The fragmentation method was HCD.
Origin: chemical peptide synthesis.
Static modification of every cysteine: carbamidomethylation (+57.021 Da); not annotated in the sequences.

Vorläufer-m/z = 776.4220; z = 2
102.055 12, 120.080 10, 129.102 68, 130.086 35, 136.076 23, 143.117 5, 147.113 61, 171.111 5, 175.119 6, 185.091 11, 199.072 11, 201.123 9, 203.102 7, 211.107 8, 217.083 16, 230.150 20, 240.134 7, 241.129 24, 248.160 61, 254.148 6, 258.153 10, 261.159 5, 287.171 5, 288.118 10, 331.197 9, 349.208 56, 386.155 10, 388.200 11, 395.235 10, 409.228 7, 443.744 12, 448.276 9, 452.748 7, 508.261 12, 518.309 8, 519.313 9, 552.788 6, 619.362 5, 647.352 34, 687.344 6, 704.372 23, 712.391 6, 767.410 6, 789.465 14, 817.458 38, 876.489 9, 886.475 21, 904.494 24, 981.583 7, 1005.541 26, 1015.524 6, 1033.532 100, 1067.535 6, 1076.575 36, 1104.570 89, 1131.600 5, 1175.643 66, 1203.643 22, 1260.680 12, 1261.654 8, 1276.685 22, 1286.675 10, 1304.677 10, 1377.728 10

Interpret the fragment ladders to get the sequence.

The precursor at m/z 776.4220, charge 2+, has a neutral mass of 1550.829 Da.

y ions, from the C-terminus, starting at water plus a proton (19.018):
y1 147.113: +128.095 = K
y2 248.160: +101.047 = T
y3 349.208: +101.048 = T
y4 448.276: +99.068 = V
y5 519.313: +71.037 = A
Delta mass, final y ion to intact peptide (MH+): 1032.52 = a gap (residues unknown)

The b ions, taken from the N-terminus, build up from a proton (1.007):
b2 258.153: +257.146 = a gap that may be E + K, or R + T (this step gives no order)
b4 518.309: +260.156 = a gap that may be F + L/I (this step gives no order)
b5 647.352: +129.043 = E
b6 704.372: +57.020 = G
b7 817.458: +113.086 = L/I
b8 904.494: +87.036 = S
b9 1033.532: +129.038 = E
b10 1104.570: +71.038 = A
b11 1203.643: +99.073 = V
b12 1304.677: +101.034 = T
(MH+ - H2O) less the final b ion: 229.15 = a gap that may be K + T (this step gives no order)

These singly charged ions give only part of the sequence: [257.146 Da][260.156 Da]EGLSEAVTTK. Each L may be isoleucine.

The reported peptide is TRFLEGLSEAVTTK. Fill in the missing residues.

257.146 = TR (calculated 257.149)
260.156 = FL (calculated 260.152)
Peptide mass: 1550.830 Da (calculated).

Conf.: 0.99
What each peak is: 102.055: immonium E, 120.080: immonium F, 129.102: y1-18, 130.086: y1-17, 143.117: GL-28 internal, 147.113: y1, 171.111: GL internal, 185.091: TT-18 internal, 199.072: SE-18 internal, 201.123: LS internal, 203.102: TT internal, 217.083: SE internal, 230.150: y2-18, 241.129: b2-17, 248.160: y2, 258.153: b2, 261.159: FL internal, 288.118: SEA internal, 331.197: y3-18, 349.208: y3, 388.200: b3-17, 409.228: b7^2+, 443.744: b8-18^2+, 448.276: y4, 452.748: b8^2+, 508.261: b9-18^2+, 518.309: b4, 519.313: y5, 552.788: b10^2+, 647.352: b5, 687.344: b6-17, 704.372: b6, 767.410: precursor-18^2+, 789.465: a7, 817.458: b7, 876.489: a8, 886.475: b8-18, 904.494: b8, 1005.541: a9, 1015.524: b9-18, 1033.532: b9, 1076.575: a10, 1104.570: b10, 1175.643: a11, 1203.643: b11, 1276.685: y12-18, 1286.675: b12-18, 1304.677: b12